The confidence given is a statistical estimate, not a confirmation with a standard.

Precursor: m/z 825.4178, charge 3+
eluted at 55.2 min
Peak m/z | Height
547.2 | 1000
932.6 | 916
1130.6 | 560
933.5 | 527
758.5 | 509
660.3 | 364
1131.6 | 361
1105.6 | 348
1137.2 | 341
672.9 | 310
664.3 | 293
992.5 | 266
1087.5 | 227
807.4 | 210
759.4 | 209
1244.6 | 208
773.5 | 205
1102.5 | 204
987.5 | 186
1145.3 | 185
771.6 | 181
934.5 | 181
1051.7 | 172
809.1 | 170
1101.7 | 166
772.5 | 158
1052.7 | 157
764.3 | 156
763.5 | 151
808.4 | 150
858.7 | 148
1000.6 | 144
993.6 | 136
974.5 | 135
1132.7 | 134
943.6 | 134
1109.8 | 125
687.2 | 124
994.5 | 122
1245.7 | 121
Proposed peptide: NAADDSADKVN(+0.98)KNPTPAYLDLLK - 0.60; else NAADDSADKVNKN(+0.98)PTPAYLDLLK - 0.30
Localization is not certain.
Protein: Zinc finger protein 217 (ZNF217, O75362)
Measured neutral mass: 2473.232 Da
Annotation (best match): b16(3+) at 547.2, b13(2+) at 672.9, y12(2+) at 687.2, y8 at 932.6, y8 iso1 at 933.5, b10 at 987.5, b20(2+) at 1051.7, b11 at 1102.5, y20(2+) at 1109.8, y10 at 1130.6, y10 iso1 at 1131.6, y21(2+) at 1145.3, y11 at 1244.6, y11 iso1 at 1245.7

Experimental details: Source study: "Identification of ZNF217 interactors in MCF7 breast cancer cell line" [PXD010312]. Sample species: Homo sapiens. The study identifies chromatin-bound protein interactors of the transcription factor ZNF217 in the MCF7 breast cancer cell line using RIME (rapid immunoprecipitation mass spectrometry of endogenous proteins). Recorded for this sample: strain: MCF7; material: cells; treatment: pull-down with anti-ZNF217 antibody (RIME). Digestion: trypsin. Instrument: LTQ Orbitrap (fragmentation by CID). Fragment masses are of low resolution, good to about 0.5 m/z.